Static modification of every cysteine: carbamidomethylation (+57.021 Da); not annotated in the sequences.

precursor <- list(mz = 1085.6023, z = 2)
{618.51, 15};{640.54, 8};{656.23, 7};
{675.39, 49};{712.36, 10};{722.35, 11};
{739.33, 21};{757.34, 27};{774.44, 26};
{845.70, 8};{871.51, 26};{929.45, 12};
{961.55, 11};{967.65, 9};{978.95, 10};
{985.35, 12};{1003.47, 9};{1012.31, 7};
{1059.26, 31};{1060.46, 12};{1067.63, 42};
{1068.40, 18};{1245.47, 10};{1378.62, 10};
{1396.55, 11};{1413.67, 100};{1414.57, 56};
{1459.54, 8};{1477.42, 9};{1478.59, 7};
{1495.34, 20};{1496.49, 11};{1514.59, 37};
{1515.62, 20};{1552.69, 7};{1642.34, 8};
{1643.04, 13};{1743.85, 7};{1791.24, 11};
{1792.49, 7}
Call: AVE[Methyl]LTQTPASVE[Methyl]AAVGGTVTIK (confidence 85%)
Chemical formula: C95H164N24O33
Calculated mass: 2169.1893 Da
Bond coverage: 12 of 21
Measured neutral mass: 2169.190 Da
Matched peaks:
1413.67,y15
1414.57,y15 isotope
675.39,y7
1514.59,y16
1059.26,y11
757.34,b7
774.44,y8
739.33,b7-18
1515.62,y16 isotope
618.51,y6
1643.04,y17
929.45,y19^2+
1396.55,b14
1378.62,b14-18
1245.47,y13
845.70,y9
1552.69,b16
1743.85,y18
1012.31,b10
656.23,b6

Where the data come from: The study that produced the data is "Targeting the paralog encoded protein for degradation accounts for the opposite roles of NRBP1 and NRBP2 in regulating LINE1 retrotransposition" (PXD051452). The sample is from Homo sapiens. Sample details: strain: MCF-7; material: cells; extract: immunoprecipitate, in-gel trypsin digest. Digestion: trypsin. Fragment tolerance: 0.5 m/z.